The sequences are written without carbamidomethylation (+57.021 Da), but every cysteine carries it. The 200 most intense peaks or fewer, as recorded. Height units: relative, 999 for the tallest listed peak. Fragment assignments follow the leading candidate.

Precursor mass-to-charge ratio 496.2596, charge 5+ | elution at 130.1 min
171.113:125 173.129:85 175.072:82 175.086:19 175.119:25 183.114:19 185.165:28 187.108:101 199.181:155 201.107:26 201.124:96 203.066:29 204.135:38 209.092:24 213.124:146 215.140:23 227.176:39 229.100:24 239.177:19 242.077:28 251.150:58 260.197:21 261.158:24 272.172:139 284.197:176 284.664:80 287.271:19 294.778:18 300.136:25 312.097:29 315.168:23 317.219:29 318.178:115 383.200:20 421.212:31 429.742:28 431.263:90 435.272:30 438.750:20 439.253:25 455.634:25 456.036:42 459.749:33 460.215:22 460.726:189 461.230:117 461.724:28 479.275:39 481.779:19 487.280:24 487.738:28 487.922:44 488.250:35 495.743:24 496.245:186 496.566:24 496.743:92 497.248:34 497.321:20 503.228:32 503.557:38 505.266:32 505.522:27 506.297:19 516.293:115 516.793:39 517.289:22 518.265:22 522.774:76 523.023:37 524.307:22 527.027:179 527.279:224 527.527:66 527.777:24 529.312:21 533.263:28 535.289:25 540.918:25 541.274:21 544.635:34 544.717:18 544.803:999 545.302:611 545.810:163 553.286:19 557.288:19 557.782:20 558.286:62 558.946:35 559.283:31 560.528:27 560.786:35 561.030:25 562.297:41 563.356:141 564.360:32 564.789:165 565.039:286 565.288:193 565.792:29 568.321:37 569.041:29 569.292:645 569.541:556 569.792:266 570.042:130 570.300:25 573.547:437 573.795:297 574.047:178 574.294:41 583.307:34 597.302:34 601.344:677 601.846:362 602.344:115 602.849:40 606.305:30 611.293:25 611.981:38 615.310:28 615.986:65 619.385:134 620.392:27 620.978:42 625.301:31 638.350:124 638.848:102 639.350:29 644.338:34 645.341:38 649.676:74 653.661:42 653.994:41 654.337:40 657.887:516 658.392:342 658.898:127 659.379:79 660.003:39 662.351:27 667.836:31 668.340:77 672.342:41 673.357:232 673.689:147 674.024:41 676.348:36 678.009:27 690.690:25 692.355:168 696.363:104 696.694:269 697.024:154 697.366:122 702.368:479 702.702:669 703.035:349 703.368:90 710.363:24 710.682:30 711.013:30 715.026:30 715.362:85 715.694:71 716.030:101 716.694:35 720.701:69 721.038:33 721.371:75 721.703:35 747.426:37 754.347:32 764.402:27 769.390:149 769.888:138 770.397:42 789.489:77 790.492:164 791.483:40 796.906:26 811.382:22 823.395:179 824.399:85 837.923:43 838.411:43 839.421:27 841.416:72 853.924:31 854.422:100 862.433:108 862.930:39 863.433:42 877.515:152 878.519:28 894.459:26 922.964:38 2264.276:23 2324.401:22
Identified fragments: 187.11 b2, 261.16 y2, 284.66 y5^2, 318.18 y3, 421.21 y8^2, 431.26 y4, 460.22 b4, 487.92 y13^3, 565.29 b15^3, 568.32 y5, 611.98 y16^3, 644.34 b6, 649.68 y17^3, 673.36 y18^3, 673.69 y18^3 isotope, 674.02 y18^3 2nd isotope, 692.36 b12-NH3^2, 702.37 y19^3, 702.70 y19^3 isotope, 703.04 y19^3 2nd isotope, 703.37 y19^3 3rd isotope, 720.70 b19^3, 721.04 b19^3 isotope, 721.37 b19^3 2nd isotope, 721.70 b19^3 3rd isotope, 764.40 y20^3, 769.39 b13^2, 769.89 b13^2 isotope, 823.40 y8-H2O, 824.40 y8-H2O isotope, 841.42 y8
What it could be:
1. SVWSALSREVREHVGTDHLGNK, 99%
Modified residues: none
Theoretical neutral mass: 2476.2571 Da
Matched intensity: 21%
Bond coverage: 13 of 21
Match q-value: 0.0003
Source protein: NADH dehydrogenase [ubiquinone] 1 alpha subcomplex assembly factor 2 (Ndufaf2, Q59J78)
Position in protein: 10-31
Protein's organism: Mus musculus
Neutral mass: 2476.262 Da
Another precursor seems to contribute: LSNIFVIGK, 2+, precursor 495.80. Ions: 201.12 b2, 204.14 y2, 315.17 b3, 317.22 y3, 563.36 y5, 877.52 y8

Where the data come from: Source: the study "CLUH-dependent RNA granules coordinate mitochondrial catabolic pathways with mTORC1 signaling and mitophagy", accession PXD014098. Species: Mus musculus. Sample conditions: material: primary hepatocytes; genotype: liver-specific Cluh knockout. Digestion of the proteins employed trypsin. Data were collected with HCD fragmentation on Q Exactive.